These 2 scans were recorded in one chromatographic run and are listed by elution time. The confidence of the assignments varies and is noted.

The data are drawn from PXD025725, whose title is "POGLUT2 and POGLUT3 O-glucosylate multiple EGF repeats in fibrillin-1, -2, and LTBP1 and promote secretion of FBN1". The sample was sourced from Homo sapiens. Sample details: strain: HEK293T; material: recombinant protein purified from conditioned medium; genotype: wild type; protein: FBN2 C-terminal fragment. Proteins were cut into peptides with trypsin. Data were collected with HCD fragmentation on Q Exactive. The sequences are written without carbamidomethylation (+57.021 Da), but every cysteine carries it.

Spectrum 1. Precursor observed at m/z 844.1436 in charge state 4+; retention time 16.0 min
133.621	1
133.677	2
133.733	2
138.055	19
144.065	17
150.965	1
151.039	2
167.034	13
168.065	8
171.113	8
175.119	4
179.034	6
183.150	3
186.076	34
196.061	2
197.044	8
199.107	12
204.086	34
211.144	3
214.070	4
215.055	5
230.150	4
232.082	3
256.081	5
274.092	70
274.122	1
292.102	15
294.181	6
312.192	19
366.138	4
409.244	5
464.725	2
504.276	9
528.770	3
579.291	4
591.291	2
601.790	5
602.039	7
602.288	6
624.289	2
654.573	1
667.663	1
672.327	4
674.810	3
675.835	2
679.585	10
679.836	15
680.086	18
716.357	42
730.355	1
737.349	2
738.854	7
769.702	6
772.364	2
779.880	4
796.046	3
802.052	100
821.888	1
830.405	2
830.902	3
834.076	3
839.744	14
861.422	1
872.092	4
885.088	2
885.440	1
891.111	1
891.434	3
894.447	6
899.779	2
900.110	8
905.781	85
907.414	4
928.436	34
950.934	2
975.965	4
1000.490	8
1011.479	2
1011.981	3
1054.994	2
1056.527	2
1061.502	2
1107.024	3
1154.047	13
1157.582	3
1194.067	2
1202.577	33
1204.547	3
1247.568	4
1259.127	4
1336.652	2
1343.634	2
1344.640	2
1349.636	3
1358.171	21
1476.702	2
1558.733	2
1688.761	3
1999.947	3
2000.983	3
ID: unidentified
Measured neutral mass: 3372.545 Da

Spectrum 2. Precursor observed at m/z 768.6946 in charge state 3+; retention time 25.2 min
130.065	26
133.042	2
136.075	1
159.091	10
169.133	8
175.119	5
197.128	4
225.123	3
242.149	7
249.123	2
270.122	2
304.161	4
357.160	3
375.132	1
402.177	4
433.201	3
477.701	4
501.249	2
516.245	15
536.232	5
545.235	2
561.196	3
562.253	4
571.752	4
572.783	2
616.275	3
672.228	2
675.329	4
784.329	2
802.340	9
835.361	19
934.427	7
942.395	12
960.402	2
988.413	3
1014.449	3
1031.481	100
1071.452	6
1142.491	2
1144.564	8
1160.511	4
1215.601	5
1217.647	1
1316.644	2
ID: no peptide assigned
Measured neutral mass: 2303.062 Da